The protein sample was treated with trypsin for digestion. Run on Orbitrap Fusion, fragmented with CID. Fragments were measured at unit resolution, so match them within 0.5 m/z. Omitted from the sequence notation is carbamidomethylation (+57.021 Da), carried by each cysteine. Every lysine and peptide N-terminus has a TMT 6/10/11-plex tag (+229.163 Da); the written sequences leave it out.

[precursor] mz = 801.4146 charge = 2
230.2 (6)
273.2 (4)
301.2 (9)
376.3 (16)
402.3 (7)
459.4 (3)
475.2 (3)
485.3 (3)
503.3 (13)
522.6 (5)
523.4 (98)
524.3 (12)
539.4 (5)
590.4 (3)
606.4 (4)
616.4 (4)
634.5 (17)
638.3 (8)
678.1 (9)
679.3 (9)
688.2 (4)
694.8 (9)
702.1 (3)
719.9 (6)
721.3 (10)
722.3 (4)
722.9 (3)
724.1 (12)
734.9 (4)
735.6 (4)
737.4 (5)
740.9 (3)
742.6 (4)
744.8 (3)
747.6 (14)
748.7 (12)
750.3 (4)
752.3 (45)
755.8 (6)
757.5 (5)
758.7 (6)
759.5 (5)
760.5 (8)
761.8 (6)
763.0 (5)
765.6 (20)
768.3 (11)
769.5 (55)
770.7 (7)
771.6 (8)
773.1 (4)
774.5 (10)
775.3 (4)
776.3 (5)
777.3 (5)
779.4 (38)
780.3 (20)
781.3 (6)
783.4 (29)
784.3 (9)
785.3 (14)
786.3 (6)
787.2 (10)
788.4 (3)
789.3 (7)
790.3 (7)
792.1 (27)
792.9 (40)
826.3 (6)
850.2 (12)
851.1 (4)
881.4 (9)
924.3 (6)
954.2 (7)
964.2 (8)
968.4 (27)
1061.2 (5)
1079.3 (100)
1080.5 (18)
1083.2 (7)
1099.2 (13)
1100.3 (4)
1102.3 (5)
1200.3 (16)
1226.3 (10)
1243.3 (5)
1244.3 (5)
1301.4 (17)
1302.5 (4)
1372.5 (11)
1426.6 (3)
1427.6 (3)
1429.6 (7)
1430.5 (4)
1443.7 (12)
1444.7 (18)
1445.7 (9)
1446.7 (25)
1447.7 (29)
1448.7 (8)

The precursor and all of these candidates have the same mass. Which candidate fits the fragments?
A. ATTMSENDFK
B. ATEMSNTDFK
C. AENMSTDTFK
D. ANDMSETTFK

The answer is A. Matched b and y ions stand at 18 for A, 10 for B, 6 for C and 7 for D.

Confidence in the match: 0.99
Assignments: 376.3 is y1, 523.4 is y2, 638.3 is y3, 752.3 is y4, 881.4 is y5, 968.4 is y6, 1099.2 is y7, 1200.3 is y8, 1301.4 is y9, 301.2 is b1, 402.3 is b2, 503.3 is b3, 721.3 is b5, 850.2 is b6, 964.2 is b7, 1079.3 is b8, 1226.3 is b9, 1061.2 is b8-H2O, 273.2 is a1, 475.2 is a3, 792.1 is parent-H2O 2+, 524.3 is y2 isotope, 722.3 is b5 isotope, 851.1 is b6 isotope, 1100.3 is y7 isotope, 1302.5 is y9 isotope